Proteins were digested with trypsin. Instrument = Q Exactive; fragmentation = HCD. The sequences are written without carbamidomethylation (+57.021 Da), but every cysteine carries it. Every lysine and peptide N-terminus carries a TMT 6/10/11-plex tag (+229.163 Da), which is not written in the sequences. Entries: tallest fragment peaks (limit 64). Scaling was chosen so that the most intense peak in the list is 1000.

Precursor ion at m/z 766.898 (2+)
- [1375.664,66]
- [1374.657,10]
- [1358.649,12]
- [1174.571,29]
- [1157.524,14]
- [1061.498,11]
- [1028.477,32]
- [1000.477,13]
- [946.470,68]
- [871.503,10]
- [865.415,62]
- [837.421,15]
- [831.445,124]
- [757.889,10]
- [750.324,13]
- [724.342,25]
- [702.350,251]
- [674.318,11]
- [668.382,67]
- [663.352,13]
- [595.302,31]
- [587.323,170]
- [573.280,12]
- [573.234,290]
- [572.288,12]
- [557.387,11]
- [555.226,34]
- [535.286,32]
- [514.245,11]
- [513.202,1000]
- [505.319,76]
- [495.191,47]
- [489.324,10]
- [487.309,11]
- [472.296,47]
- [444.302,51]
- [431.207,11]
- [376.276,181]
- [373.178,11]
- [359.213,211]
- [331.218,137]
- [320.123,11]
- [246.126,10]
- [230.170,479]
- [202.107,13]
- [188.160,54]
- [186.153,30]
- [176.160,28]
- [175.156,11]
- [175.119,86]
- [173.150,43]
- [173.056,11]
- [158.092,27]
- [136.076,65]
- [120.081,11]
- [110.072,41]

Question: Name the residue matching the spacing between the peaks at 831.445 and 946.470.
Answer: With a residue mass of 115.027, aspartate (D) matches the gap of 115.025.

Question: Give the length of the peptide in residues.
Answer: Its length is 8 residues.

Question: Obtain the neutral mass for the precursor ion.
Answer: From (m/z − 1.00728) × 2 we get 1531.781 Da.

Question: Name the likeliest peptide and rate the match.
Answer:
- ELDDYYEK, 0.99

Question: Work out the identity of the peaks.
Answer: 136.076 -> immonium Y, 230.170 -> tag ion, 331.218 -> a(1), 359.213 -> b(1), 376.276 -> y(1), 444.302 -> a(2), 472.296 -> b(2), 487.309 -> y(2)-H2O, 505.319 -> y(2), 587.323 -> b(3), 668.382 -> y(3), 702.350 -> b(4), 757.889 -> precursor-H2O++, 831.445 -> y(4), 837.421 -> a(5), 865.415 -> b(5), 946.470 -> y(5), 1000.477 -> a(6), 1028.477 -> b(6), 1061.498 -> y(6), 1157.524 -> b(7)

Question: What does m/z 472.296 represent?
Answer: Peak m/z 472.296 -> b(2): the first 2 residues (EL), charge 1+.

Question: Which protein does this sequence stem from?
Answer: Inhibitor of growth protein 1 (Ing1, Q9QXV3), residues 50 to 57.

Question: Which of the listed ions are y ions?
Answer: y1, y2, y3, y4, y5 and y6.